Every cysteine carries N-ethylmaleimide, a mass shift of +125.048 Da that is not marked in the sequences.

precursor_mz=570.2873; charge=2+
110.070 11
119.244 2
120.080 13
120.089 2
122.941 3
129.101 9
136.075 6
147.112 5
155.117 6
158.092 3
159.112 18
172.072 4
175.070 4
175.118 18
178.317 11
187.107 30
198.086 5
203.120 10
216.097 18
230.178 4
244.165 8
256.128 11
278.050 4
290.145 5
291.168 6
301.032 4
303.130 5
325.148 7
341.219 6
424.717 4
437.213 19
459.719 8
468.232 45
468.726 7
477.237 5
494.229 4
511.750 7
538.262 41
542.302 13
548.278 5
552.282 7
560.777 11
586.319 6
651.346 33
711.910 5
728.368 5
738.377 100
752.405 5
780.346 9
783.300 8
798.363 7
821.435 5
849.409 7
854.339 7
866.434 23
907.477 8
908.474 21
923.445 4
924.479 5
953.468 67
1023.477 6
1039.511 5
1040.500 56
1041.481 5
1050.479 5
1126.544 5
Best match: VSSQSLTFDR (prob. 99%)
Modified residues: none
Explained intensity: 67%
Labelled peaks:
y1 +R: 175.118
y2 +D: 290.145
y3 +F: 437.213
y4 +T: 538.262
y5 +L: 651.346
y6 +S: 738.377
y7 +Q: 866.434
y8 +S: 953.468
y8^2+: 477.237
y9 +S: 1040.500
b2 +VS: 187.107
y1-NH3: 158.092
y7-NH3: 849.409
y7-H2O^2+: 424.717
y8-H2O^2+: 468.232
y8-NH3^2+: 468.726
y9-NH3: 1023.477
y9-H2O^2+: 511.750
b3-H2O: 256.128
a2: 159.112
int(SS): 175.070
int(SQ-H2O): 198.086
int(SQ): 216.097
int(SSQ): 303.130
imm F: 120.080

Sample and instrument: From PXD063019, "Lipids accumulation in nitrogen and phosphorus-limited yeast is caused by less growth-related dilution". Species listed for the study: Yarrowia lipolytica and Rhodotorula toruloides. Conditions of this sample: strain: IFO0880; material: cells; method: label-free data-dependent acquisition, Orbitrap Fusion Lumos. The proteins had been digested by trypsin. Spectra were acquired by HCD fragmentation.